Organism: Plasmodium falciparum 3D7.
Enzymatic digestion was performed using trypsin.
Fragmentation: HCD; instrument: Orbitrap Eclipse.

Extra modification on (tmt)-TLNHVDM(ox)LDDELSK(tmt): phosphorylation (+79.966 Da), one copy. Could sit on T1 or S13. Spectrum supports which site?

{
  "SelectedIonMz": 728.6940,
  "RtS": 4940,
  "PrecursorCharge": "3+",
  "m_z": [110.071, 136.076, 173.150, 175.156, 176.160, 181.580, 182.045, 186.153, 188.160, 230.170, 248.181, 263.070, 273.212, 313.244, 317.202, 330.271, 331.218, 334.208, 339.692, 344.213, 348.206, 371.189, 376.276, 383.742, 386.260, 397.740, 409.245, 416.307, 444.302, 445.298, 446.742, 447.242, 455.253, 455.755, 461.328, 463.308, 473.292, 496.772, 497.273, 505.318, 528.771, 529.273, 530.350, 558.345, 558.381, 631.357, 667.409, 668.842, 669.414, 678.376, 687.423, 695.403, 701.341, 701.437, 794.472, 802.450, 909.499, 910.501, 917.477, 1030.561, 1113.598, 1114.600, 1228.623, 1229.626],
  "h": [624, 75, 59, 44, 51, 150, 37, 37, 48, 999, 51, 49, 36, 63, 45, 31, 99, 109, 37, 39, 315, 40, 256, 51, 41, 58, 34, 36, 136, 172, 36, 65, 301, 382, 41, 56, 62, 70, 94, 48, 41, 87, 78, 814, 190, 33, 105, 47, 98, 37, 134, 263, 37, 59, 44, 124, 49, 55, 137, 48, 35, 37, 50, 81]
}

b4 2+ at 348.206, b6 2+ at 455.253 and b3 at 558.345 can be matched with the modification on S13, but not with it on T1. Position of the modification: S13. Written out: (tmt)-TLNHVDM(ox)LDDELS(ph)K(tmt).

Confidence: firm
Peak labels:
110.071 imm(H)
230.170 whole tag
263.070 DM(ox) internal
331.218 b1
339.692 b4-NH3 2+
344.213 y4-H3PO4 2+
348.206 b4 2+
376.276 y1
397.740 b5 2+
416.307 a2
444.302 b2
445.298 y2-H3PO4
446.742 b6-NH3 2+
455.253 b6 2+
528.771 b7 2+
530.350 a3
558.345 b3
558.381 y3-H3PO4
667.409 a4
678.376 b4-NH3
687.423 y4-H3PO4
695.403 b4
794.472 b5
802.450 y5-H3PO4
909.499 b6
910.501 b6 isotope
917.477 y6-H3PO4
1030.561 y7-H3PO4